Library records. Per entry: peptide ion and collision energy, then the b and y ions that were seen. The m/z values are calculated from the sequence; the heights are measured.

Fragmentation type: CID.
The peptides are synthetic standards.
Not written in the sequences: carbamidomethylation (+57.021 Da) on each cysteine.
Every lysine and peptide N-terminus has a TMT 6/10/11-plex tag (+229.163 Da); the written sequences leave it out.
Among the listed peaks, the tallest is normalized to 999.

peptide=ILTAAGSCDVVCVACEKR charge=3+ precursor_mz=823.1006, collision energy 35
(266.692, 76) <y2++>;
(331.213, 30) <y3++>;
(343.254, 242) <b1+>;
(411.229, 15) <y4++>;
(446.747, 45) <y5++>;
(456.338, 182) <b2+>;
(496.281, 45) <y6++>;
(532.377, 136) <y2+>;
(557.386, 166) <b3+>;
(576.297, 91) <y7++>;
(625.831, 91) <y8++>;
(628.423, 257) <b4+>;
(661.419, 91) <y3+>;
(675.365, 787) <y9++>;
(699.460, 348) <b5+>;
(732.879, 106) <y10++>;
(756.482, 197) <b6+>;
(812.894, 61) <y11++>;
(843.514, 136) <b7+>;
(856.410, 76) <y12++>;
(884.921, 363) <y13++>;
(892.487, 151) <y5+>;
(920.439, 394) <y14++>;
(955.958, 318) <y15++>;
(991.556, 121) <y6+>;
(1003.544, 45) <b8+>;
(1006.482, 575) <y16++>;
(1063.024, 999) <y17++>;
(1118.571, 409) <b9+>;
(1147.091, 212) <b17++>;
(1151.586, 182) <y7+>;
(1217.640, 91) <b10+>;
(1250.655, 91) <y8+>;
(1316.708, 76) <b11+>;
(1349.723, 45) <y9+>;
(1464.750, 15) <y10+>;
(1624.781, 15) <y11+>;
(1768.834, 15) <y13+>;
(1935.918, 30) <b16+>

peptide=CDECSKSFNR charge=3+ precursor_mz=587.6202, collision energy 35
(175.119, 30) <y1+>;
(390.201, 50) <b1+>;
(436.230, 20) <y3+>;
(440.764, 30) <y5++>;
(484.280, 40) <y6++>;
(505.228, 639) <b2+>;
(523.262, 50) <y4+>;
(564.295, 310) <y7++>;
(619.799, 470) <b6++>;
(628.816, 999) <y8++>;
(634.270, 150) <b3+>;
(663.315, 170) <b7++>;
(686.330, 100) <y9++>;
(736.849, 160) <b8++>;
(793.871, 500) <b9++>;
(794.301, 490) <b4+>;
(881.333, 10) <b5+>

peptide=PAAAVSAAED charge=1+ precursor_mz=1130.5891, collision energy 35
(398.260, 190) <b2+>;
(469.297, 320) <b3+>;
(540.334, 599) <b4+>;
(639.403, 739) <b5+>;
(726.435, 509) <b6+>;
(797.472, 420) <b7+>;
(868.509, 749) <b8+>;
(997.552, 999) <b9+>

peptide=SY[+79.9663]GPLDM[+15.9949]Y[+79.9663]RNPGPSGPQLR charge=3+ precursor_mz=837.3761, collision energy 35
(288.203, 20) <y2+>;
(317.202, 30) <b1+>;
(329.188, 20) <y6++>;
(377.714, 30) <y7++>;
(416.262, 20) <y3+>;
(454.751, 40) <y9++>;
(511.773, 10) <y10++>;
(513.314, 80) <y4+>;
(560.232, 80) <b2+>;
(570.336, 150) <y5+>;
(589.823, 50) <y11++>;
(617.253, 70) <b3+>;
(657.368, 70) <y6+>;
(711.338, 100) <y12++>;
(714.306, 60) <b4+>;
(744.795, 100) <b9++>;
(754.421, 310) <y7+>;
(784.856, 859) <y13++>;
(801.817, 939) <b10++>;
(811.442, 999) <y8+>;
(827.390, 290) <b5+>;
(842.369, 10) <y14++>;
(850.343, 40) <b11++>;
(878.854, 160) <b12++>;
(898.911, 20) <y15++>;
(908.495, 639) <y9+>;
(927.380, 40) <b13++>;
(942.417, 689) <b6+>;
(947.438, 90) <y16++>;
(970.896, 30) <b14++>;
(975.948, 80) <y17++>;
(999.407, 30) <b15++>;
(1022.538, 160) <y10+>;
(1047.933, 20) <b16++>;
(1089.453, 40) <b7+>;
(1097.463, 70) <y18++>;
(1111.963, 90) <b17++>;
(1168.505, 110) <b18++>;
(1178.639, 50) <y11+>;
(1332.482, 20) <b8+>;
(1602.626, 10) <b10+>

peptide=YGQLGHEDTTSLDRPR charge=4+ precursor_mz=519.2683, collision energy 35
(175.119, 70) <y1+>;
(214.640, 200) <y3++>;
(248.477, 80) <y6+++>;
(272.172, 110) <y2+>;
(328.696, 20) <y5++>;
(354.184, 10) <y9+++>;
(372.212, 30) <y6++>;
(393.234, 40) <b1+>;
(422.735, 30) <y7++>;
(428.273, 190) <y3+>;
(442.885, 370) <y11+++>;
(443.243, 899) <b6++>;
(450.255, 200) <b2+>;
(461.892, 280) <y12+++>;
(473.259, 589) <y8++>;
(499.587, 140) <y13+++>;
(507.764, 160) <b7++>;
(530.773, 370) <y9++>;
(543.300, 30) <y4+>;
(561.280, 50) <y15+++>;
(565.277, 240) <b8++>;
(578.314, 579) <b3+>;
(595.294, 999) <y10++>;
(601.634, 80) <b14+++>;
(615.801, 60) <b9++>;
(633.985, 80) <b15+++>;
(656.384, 20) <y5+>;
(663.823, 519) <y11++>;
(666.325, 30) <b10++>;
(691.398, 230) <b4+>;
(692.334, 689) <y12++>;
(709.841, 30) <b11++>;
(743.416, 20) <y6+>;
(748.419, 569) <b5+>;
(823.897, 210) <b13++>;
(841.416, 40) <y15++>;
(885.478, 10) <b6+>;
(945.511, 20) <y8+>